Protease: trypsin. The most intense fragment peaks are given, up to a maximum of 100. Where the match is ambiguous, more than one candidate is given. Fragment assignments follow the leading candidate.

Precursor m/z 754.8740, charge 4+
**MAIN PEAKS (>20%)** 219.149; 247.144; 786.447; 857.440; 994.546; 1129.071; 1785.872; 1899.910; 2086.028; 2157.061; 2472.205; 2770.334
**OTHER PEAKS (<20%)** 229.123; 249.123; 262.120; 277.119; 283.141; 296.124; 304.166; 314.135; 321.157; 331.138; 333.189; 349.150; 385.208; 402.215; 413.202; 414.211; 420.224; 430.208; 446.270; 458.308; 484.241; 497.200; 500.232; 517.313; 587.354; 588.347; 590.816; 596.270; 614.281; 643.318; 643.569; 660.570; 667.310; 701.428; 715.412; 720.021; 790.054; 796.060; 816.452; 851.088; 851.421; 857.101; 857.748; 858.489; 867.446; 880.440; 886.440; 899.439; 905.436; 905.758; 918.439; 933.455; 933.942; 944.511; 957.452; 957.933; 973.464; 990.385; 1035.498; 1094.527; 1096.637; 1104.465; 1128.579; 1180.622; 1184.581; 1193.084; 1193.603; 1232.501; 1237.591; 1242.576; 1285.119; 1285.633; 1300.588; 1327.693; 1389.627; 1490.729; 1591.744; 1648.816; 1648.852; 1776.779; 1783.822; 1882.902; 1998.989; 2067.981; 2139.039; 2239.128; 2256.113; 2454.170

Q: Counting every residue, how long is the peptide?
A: Number of residues: 28.

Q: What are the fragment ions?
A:
219.149 → a_2
247.144 → b_2
262.120 → internal FGG
296.124 → internal PSE-H2O
304.166 → b_3
314.135 → internal PSE
349.150 → internal FGGS
385.208 → y_7-NH3^2+
413.202 → internal PSEV
430.208 → b_5-H2O
458.308 → y_4
484.241 → internal PSEVA
587.354 → y_5
590.816 → y_10^2+
715.412 → y_6
786.447 → y_7
857.101 → y_23^3+
994.546 → y_9
1128.579 → y_20^2+
1180.622 → y_10
1184.581 → y_21-NH3^2+
1193.084 → y_21^2+
1285.119 → y_23^2+
1327.693 → y_11
1648.816 → y_14
1785.872 → y_15
1882.902 → y_16-NH3
1899.910 → y_16
1998.989 → y_17
2086.028 → y_18
2139.039 → y_19-H2O
2157.061 → y_19
2239.128 → y_20-NH3
2256.113 → y_20
2454.170 → y_22-H2O
2472.205 → y_22
2770.334 → y_26

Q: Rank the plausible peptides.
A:
  VFGGSPSEVASVNHGTYFWHAAQEGLLR | 99%